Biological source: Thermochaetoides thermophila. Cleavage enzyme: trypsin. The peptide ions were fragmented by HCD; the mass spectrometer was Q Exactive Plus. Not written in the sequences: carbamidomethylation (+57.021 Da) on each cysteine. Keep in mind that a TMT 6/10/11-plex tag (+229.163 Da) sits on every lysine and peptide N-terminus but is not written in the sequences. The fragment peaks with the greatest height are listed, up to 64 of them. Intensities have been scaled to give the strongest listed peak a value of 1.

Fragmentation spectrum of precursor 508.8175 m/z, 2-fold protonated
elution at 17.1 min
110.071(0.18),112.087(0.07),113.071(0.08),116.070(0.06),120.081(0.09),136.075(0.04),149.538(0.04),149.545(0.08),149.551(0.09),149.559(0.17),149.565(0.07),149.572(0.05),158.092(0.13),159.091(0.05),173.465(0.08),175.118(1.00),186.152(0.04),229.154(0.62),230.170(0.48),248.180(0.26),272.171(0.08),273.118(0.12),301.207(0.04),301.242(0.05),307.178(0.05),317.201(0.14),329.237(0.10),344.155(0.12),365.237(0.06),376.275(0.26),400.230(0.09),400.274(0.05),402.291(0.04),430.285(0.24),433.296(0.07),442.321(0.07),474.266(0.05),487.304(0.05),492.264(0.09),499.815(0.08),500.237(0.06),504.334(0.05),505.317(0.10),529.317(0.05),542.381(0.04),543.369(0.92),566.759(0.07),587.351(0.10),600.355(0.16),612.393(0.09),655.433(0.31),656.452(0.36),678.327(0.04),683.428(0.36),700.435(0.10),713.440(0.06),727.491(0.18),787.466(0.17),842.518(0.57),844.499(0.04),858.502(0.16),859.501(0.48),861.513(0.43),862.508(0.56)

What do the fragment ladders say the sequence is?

The precursor sits at m/z 508.8175 with charge 2+, so the neutral mass is 1015.620 Da.

y ladder, read from the C-terminal end, beginning with water plus a proton (19.018):
y1 175.118: +156.100 = R
y? 474.266: +299.148 = a gap that may be L/I + W (this step gives no order)
y? 587.351: +113.085 = L/I
y? 700.435: +113.084 = L/I
Subtract the last y ion from the whole peptide (MH+): 316.19 = S with the terminal +229.16

From the N-terminus, the b series, with one proton (1.007) as its origin:
b1 317.201: +316.194 = S with the terminal +229.16
b2 430.285: +113.084 = L/I
b3 543.369: +113.084 = L/I
b4 656.452: +113.083 = L/I
b5 727.491: +71.039 = A
b6 842.518: +115.027 = D
End of the b ladder to MH+ - H2O: 156.10 = R

Calculated mass 1015.623 Da; matched peptide SIIIADR. Caveat: nothing in these steps tells L from I.

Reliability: 0.99
Annotation: 175.118 is y1 | 474.266 is y4 | 587.351 is y5 | 700.435 is y6 | 317.201 is b1 | 430.285 is b2 | 543.369 is b3 | 656.452 is b4 | 727.491 is b5 | 842.518 is b6 | 158.092 is y1-NH3 | 273.118 is y2-NH3 | 344.155 is y3-NH3 | 402.291 is a2 | 499.815 is parent-H2O(2+) | 112.087 is R-NH3 immonium | 230.170 is whole tag